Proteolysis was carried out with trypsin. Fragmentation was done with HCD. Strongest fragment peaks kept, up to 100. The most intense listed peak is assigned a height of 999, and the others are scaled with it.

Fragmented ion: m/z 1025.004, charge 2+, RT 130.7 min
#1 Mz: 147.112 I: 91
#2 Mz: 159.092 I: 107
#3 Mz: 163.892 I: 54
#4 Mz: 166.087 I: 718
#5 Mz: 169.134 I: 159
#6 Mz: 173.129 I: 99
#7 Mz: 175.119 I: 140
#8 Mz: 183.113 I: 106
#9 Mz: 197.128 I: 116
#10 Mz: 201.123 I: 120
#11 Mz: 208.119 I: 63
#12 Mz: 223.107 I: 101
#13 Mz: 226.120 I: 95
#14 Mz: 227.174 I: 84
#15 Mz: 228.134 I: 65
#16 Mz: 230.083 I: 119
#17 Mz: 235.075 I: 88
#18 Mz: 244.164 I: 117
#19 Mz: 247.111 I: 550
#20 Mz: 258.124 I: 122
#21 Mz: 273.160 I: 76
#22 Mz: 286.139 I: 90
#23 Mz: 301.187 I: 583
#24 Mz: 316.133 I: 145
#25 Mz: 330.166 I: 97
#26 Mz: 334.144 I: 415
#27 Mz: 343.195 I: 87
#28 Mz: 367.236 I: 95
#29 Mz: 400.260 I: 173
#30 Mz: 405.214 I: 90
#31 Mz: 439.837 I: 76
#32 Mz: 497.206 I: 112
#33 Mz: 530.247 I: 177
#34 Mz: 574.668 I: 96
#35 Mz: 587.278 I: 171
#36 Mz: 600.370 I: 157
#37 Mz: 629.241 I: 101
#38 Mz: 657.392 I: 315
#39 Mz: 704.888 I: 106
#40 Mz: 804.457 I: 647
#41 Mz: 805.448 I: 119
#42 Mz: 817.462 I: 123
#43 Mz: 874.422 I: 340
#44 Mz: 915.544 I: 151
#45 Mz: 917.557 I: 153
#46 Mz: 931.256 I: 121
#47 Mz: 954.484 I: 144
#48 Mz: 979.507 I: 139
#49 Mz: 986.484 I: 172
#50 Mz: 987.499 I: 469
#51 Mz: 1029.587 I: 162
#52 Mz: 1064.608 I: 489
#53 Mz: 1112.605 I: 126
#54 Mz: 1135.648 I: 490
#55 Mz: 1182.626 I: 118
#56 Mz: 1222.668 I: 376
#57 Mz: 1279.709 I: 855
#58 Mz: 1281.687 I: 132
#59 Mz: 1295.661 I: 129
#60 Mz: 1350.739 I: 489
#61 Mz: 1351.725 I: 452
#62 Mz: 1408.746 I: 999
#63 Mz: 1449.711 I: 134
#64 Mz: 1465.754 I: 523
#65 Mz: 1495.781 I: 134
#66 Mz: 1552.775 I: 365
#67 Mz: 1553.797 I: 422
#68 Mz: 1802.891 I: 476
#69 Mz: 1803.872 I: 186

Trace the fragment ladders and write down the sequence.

Precursor m/z = 1025.004, charge = 2+, neutral mass = 2047.993 Da.

y ions, from the C-terminus, starting at water plus a proton (19.018):
y1 147.112: +128.094 = K
y2 244.164: +97.052 = P
y3 301.187: +57.023 = G
y4 400.260: +99.073 = V
y6 600.370: +200.110 = possibly L/I + S, or T + V
y7 657.392: +57.022 = G
y8 804.457: +147.065 = F
y9 917.557: +113.100 = L/I
y10 1064.608: +147.051 = F
y11 1135.648: +71.040 = A
y12 1222.668: +87.020 = S
y13 1279.709: +57.041 = G
y14 1350.739: +71.030 = A
y15 1465.754: +115.015 = D
y16 1552.775: +87.021 = S
MH+ - last y ion: 496.23 = a gap (residues unknown)

b ions: N-terminus first, starting mass one proton (1.007):
b2 247.111: +246.104 = possibly M(+15.99) + V
b3 334.144: +87.033 = S
b4 497.206: +163.062 = Y

The steps fix <246.104>SYSDAGSAFLFG<200.110>VGPK, where a mass stands for residues that they leave open. L is written for L/I.

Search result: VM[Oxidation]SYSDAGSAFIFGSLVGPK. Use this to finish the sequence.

246.104 Da is VM[Oxidation], whose residues add up to 246.104.
200.110 Da is SL, whose residues add up to 200.116.
Peptide mass: 2047.992 Da (calculated).

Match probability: 0.99
Annotated peaks:
- y13, 1279.709
- y8, 804.457
- y3, 301.187
- b2, 247.111
- y15, 1465.754
- y11, 1135.648
- y10, 1064.608
- y14, 1350.739
- y18, 1802.891
- b3, 334.144
- y12, 1222.668
- y16, 1552.775
- y7, 657.392
- y4, 400.260
- y6, 600.370
- y9, 917.557
- b3-H2O, 316.133
- int SL, 201.123
- y2, 244.164
- b4, 497.206
- b2-CH4SO, 183.113
- int SL-CO, 173.129
- int LVGP, 367.236
- y1, 147.112
- int IFGS, 405.214
- int M[Oxidation]S, 235.075